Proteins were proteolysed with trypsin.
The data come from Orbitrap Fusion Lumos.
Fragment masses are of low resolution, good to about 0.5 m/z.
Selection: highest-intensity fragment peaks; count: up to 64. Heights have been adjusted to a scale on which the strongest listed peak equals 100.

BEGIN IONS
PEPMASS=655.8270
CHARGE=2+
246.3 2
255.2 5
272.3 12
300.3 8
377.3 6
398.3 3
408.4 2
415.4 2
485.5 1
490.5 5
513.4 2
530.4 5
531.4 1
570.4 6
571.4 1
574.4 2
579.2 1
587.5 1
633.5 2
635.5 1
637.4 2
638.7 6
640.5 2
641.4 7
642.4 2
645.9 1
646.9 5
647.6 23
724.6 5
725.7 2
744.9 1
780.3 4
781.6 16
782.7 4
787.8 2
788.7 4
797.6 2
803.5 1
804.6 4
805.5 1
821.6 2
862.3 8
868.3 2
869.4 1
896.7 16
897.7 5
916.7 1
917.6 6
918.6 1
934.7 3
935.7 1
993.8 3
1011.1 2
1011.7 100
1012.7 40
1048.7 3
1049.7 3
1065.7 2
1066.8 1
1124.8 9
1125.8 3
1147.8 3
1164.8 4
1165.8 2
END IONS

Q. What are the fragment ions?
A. 377.3 y3 +MVK | 490.5 y4 +L | 724.6 y6 +AY | 781.6 y7 +G | 896.7 y8 +D | 1011.7 y9 +D | 1124.8 y10 +L | 300.3 b2 +WL | 415.4 b3 +D | 530.4 b4 +D | 587.5 b5 +G | 821.6 b7 +AY | 934.7 b8 +L | 1065.7 b9 +M | 1164.8 b10 +V | 993.8 y9-H2O | 398.3 b3-NH3 | 513.4 b4-NH3 | 570.4 b5-NH3 | 641.4 b6-NH3 | 804.6 b7-NH3 | 917.6 b8-NH3 | 1048.7 b9-NH3 | 272.3 a2 | 531.4 b4 M+1 | 571.4 b5-NH3 M+1 | 642.4 b6-NH3 M+1 | 725.7 y6 M+1 | 782.7 y7 M+1 | 805.5 b7-NH3 M+1 | 897.7 y8 M+1 | 918.6 b8-NH3 M+1 | 935.7 b8 M+1 | 1012.7 y9 M+1 | 1066.8 b9 M+1 | 1125.8 y10 M+1 | 1165.8 b10 M+1

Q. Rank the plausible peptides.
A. WLDDGAYLMVK
Probability: 99%
Not ruled out: none